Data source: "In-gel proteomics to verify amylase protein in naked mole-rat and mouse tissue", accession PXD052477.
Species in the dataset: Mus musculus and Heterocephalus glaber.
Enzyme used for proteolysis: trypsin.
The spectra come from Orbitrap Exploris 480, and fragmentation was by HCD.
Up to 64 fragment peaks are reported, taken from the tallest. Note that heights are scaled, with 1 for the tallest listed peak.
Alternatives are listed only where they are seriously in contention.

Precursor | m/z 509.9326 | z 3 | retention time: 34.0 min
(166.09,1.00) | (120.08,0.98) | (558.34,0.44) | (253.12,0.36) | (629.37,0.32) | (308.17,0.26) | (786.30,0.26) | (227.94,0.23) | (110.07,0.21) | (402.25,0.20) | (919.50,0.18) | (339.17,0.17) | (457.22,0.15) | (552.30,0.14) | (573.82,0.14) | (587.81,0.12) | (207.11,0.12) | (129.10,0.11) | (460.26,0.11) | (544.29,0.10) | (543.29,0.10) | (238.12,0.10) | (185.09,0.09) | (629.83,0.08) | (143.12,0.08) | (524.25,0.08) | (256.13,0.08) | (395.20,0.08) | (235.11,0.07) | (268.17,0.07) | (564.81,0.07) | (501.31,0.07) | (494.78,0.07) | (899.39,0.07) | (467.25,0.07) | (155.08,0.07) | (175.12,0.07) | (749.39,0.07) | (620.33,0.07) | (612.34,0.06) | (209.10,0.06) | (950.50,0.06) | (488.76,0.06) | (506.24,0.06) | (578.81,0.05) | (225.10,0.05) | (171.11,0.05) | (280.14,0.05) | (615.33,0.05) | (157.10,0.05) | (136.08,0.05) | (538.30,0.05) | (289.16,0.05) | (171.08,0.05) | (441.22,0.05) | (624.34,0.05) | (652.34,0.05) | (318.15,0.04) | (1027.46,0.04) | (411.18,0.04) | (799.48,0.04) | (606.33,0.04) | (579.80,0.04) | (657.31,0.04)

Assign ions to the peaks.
[(166.09, "y1 +F"), (253.12, "y2 +S"), (171.11, "b2 +VA"), (308.17, "b3 +H"), (395.20, "b4 +S"), (524.25, "b5 +E"), (652.34, "b6 +K"), (749.39, "b7 +P"), (919.50, "b9 +GL"), (460.26, "b9++"), (552.30, "b11++ +PS"), (587.81, "b12++ +A"), (235.11, "y2-H2O"), (506.24, "b5-H2O"), (543.29, "b11-H2O++"), (578.81, "b12-H2O++"), (143.12, "a2"), (624.34, "a6"), (155.08, "int PG"), (157.10, "int PS-CO"), (185.09, "int PS"), (209.10, "int AH"), (225.10, "int HS"), (238.12, "int PSA-H2O"), (256.13, "int PSA"), (268.17, "int PGL"), (110.07, "imm H"), (120.08, "imm F")]

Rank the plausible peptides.
VAHSEKPGLPSATSF
Confidence: 0.99

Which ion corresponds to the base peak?
The signal at m/z 166.09 is annotated y1: the last residue (F), charge 1+.

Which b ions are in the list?
b2, b3, b4, b5, b6, b7, b9, b11 and b12.